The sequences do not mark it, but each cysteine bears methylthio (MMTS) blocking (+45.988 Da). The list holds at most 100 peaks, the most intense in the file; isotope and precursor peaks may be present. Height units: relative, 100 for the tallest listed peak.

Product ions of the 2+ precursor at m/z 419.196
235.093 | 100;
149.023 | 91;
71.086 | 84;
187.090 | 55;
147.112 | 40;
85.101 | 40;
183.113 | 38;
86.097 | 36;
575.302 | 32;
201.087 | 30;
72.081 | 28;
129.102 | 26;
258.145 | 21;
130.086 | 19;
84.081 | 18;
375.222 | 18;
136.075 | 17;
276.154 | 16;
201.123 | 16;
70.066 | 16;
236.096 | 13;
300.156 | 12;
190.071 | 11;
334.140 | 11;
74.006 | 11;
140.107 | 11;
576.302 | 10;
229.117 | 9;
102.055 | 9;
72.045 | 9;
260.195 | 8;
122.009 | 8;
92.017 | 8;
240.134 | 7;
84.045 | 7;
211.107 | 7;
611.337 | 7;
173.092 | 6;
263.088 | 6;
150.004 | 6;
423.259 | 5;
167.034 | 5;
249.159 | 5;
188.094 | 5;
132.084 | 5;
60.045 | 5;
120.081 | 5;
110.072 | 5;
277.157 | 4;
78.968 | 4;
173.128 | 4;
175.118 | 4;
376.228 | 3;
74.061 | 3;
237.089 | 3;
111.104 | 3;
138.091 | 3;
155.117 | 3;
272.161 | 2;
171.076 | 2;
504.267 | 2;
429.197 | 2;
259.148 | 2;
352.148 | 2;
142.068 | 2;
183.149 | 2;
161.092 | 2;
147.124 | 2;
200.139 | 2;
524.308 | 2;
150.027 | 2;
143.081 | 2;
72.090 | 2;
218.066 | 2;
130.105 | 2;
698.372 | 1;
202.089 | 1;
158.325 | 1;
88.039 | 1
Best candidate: CIAEVEK - 98%
PTMs: only the fixed ones
Theoretical neutral mass: 836.3772 Da
Cleavages seen: 5 of 6
Neutral mass: 836.377 Da
Residues the ladder does not order: C1-I2
Peaks accounted for:
72.081	imm V
84.045	imm E-H2O
84.081	imm K-NH3
86.097	imm L/I
102.055	imm E
122.009	a1+
129.102	y1-H2O+
130.086	y1-NH3+
130.105	y1-H2O+ iso1
147.112	y1+
235.093	a2+
236.096	a2+ iso1
258.145	y2-H2O+
259.148	y2-H2O+ iso1
263.088	b2+
276.154	y2+
277.157	y2+ iso1
300.156	int(AEV)
375.222	y3+
376.228	y3+ iso1
429.197	int(AEVE)
504.267	y4+
575.302	y5+
576.302	y5+ iso1

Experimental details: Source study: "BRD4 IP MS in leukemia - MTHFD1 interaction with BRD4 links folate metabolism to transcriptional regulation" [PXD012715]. Sample organism: Homo sapiens. Experimental condition: material: nuclear extract of leukemia cells; treatment: anti-BRD4 pull-down; extract: BRD4 immunopurification, on-bead digest. Peptides were produced with trypsin as the protease. Tandem mass spectra were obtained on Q Exactive by means of HCD fragmentation.